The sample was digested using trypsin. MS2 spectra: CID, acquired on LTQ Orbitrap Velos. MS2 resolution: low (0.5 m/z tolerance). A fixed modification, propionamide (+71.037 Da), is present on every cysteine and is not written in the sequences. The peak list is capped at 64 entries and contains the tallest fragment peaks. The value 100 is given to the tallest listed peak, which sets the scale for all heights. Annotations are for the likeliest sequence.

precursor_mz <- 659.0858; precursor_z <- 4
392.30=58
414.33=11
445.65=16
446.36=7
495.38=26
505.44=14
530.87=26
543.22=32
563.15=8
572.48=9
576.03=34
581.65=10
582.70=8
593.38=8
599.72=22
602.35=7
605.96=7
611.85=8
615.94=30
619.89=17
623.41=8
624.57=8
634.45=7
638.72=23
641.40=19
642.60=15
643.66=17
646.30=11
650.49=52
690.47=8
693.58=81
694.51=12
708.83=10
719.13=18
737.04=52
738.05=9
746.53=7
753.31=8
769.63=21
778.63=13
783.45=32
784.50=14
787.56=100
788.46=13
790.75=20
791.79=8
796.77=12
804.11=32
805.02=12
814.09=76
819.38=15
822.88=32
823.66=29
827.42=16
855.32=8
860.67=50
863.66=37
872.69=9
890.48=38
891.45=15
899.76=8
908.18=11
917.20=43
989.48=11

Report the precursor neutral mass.
Computed: 2632.314 Da. Method: (m/z − 1.00728) × 4.

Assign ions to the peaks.
787.56: y14 2+
693.58: y12 2+
392.30: y7 2+
737.04: y13 2+
890.48: b8
783.45: y7
822.88: y15 2+
615.94: b12-H2O 2+
495.38: b9 2+
530.87: b10 2+
619.89: y11 2+
891.45: b8 iso1
819.38: b7
784.50: y7 iso1
505.44: y9 2+
989.48: b9
908.18: y17 2+
872.69: y16 2+
605.96: y17 3+

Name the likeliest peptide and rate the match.
DMSKPFIAVATSFNDIIPGHIGM(ox)R
Assignment confidence: 0.98

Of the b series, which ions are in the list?
b7, b8, b9 and b10.